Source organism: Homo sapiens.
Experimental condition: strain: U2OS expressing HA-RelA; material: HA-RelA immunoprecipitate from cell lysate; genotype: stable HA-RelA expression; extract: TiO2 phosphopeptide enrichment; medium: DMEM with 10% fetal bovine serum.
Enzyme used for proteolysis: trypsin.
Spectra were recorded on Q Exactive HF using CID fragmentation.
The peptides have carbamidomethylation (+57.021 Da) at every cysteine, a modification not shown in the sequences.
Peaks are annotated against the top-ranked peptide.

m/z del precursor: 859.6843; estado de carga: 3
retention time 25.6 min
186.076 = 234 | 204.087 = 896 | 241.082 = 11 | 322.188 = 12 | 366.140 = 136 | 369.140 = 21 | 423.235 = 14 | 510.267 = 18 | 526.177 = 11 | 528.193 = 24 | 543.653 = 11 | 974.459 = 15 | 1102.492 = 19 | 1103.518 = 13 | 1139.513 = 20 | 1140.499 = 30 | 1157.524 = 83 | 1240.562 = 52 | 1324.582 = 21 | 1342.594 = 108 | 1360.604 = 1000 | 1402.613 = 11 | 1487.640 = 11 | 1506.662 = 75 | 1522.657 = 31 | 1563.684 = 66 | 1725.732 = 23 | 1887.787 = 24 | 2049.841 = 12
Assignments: 322.19: y2, 423.24: y3, 510.27: y4, 241.08: b2-H2O, 369.14: b3-H2O, 186.08: ox HexNAc-H2O, 204.09: ox HexNAc, 366.14: ox HexHexNAc, 528.19: ox Hex2HexNAc, 1522.66: Y1+Fuc, 1725.73: Y2+Fuc
Sequence: EEQYN[+1403.5073]STFR
Confidence: probable
PTMs: an N-glycan of composition HexNAc3Hex4Fuc1 on N5; Monoisotopic mass: 2576.0171 Da; Precursor mass error: +5.4 ppm; Bond coverage: 3 of 8; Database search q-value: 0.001; Protein: Immunoglobulin heavy constant gamma 3 (IGHG3, P01860)